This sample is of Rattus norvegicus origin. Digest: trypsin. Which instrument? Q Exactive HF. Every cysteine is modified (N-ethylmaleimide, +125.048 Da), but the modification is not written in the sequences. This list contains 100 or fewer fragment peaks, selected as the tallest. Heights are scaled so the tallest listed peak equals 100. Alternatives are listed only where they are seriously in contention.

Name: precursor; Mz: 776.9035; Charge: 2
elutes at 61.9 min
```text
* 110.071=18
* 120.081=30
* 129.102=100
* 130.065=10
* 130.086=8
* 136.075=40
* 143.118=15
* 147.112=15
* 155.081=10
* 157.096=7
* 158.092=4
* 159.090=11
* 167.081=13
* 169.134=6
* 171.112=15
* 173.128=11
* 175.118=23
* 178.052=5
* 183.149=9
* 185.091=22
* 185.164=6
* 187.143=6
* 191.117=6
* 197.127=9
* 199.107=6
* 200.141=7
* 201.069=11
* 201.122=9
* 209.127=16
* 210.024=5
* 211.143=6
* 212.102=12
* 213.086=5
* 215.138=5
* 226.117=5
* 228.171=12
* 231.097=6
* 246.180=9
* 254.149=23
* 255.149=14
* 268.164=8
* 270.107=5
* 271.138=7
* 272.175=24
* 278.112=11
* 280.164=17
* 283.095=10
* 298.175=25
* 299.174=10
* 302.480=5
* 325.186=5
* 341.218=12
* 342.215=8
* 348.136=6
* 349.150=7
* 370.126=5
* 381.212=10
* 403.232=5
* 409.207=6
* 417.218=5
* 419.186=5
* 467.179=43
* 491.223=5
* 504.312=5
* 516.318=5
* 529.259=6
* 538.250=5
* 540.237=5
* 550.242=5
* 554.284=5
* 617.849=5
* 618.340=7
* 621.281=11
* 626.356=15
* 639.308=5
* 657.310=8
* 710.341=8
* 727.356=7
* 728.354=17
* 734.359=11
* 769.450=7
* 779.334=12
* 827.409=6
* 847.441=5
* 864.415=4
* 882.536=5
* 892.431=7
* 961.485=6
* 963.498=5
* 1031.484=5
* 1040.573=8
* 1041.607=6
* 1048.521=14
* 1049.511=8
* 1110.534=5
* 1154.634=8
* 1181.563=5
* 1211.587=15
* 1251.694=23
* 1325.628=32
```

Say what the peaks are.
y(1) 175.12, y(3) 550.24, y(4) 621.28, y(5) 734.36, y(6) 847.44, y(7) 961.49, y(8) 1048.52, y(9) 1211.59, y(10) 1325.63, y(11)++ 727.36, b(2) 228.17, b(3) 342.22, y(1)-NH3 158.09, y(8)-NH3 1031.48, b(2)-NH3 211.14, b(3)-NH3 325.19, NLL internal 341.22, immonium F 120.08, immonium Y 136.08

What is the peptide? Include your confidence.
VKNYSNLLAFCR
Confidence in the match: 99%